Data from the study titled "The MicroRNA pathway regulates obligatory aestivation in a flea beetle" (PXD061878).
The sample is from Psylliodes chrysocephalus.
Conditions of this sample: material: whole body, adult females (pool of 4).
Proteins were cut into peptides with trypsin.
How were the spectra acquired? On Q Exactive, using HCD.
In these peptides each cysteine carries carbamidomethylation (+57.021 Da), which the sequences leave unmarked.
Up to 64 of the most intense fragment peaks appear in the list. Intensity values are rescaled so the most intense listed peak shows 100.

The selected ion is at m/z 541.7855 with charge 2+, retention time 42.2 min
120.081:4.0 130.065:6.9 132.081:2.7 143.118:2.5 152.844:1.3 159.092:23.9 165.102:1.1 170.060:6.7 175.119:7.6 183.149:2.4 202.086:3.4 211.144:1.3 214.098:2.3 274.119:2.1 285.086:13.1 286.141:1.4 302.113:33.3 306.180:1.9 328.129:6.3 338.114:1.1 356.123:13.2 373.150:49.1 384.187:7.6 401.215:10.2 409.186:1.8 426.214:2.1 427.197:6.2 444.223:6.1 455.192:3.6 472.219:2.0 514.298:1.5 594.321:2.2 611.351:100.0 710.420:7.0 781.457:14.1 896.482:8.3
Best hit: WDAVPIPER
Confidence in the match: confident, 99%
Also possible: -
PTMs: none | Monoisotopic mass: 1081.5556 Da | Share of listed intensity explained: 78% | Organism: Psylliodes chrysocephalus | Neutral mass: 1081.556 Da | Order not fixed by the main ion series: P7-E8
Annotation: 159.092 = immonium W | 175.119 = y1 | 183.149 = internal PI-CO | 211.144 = internal PI | 274.119 = a2 | 286.141 = internal DAV | 302.113 = b2 | 306.180 = y5++ | 373.150 = b3 | 384.187 = y3-NH3 | 401.215 = y3 | 444.223 = a4 | 472.219 = b4 | 514.298 = y4 | 594.321 = y5-NH3 | 611.351 = y5 | 710.420 = y6 | 781.457 = y7 | 896.482 = y8